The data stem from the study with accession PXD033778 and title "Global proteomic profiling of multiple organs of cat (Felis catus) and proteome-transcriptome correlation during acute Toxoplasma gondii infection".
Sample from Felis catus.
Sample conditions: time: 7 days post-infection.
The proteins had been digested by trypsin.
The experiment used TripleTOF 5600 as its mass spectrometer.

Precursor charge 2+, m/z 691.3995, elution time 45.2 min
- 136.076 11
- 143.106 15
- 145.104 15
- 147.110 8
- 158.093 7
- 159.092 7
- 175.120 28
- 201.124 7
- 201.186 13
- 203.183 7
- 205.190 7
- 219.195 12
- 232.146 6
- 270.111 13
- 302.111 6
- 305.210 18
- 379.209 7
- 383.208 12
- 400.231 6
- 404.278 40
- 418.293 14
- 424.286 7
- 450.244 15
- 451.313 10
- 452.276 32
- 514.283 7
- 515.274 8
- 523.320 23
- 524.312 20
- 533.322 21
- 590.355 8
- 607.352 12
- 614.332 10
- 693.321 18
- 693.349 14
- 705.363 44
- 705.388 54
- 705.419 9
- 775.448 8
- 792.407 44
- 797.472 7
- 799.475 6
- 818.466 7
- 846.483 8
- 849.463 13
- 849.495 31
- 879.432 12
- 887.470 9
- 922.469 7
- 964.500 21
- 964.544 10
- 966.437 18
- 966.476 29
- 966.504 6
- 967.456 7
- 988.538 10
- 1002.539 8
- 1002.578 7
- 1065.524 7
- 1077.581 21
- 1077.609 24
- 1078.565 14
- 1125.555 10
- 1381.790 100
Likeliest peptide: (itraq8)-IDLEAFITR
Certainty: 0.90
PTMs: an iTRAQ 8-plex tag on the N-terminus
Theoretical neutral mass: 1380.7920 Da
Error: -5.4 ppm
Matched intensity: 26%
Bonds covered: 5 of 8
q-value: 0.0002
Protein match: TOG domain-containing protein (GCN1, A0ABI7ZU50)
Organism: Felis catus
Peaks accounted for: precursor 1381.790, y7 849.495, y1 175.120, b2 533.322, y8 964.500, cleaved tag 305.210, b1 418.293, y5 607.352, b4 775.448, b5 846.483, y1-NH3 158.093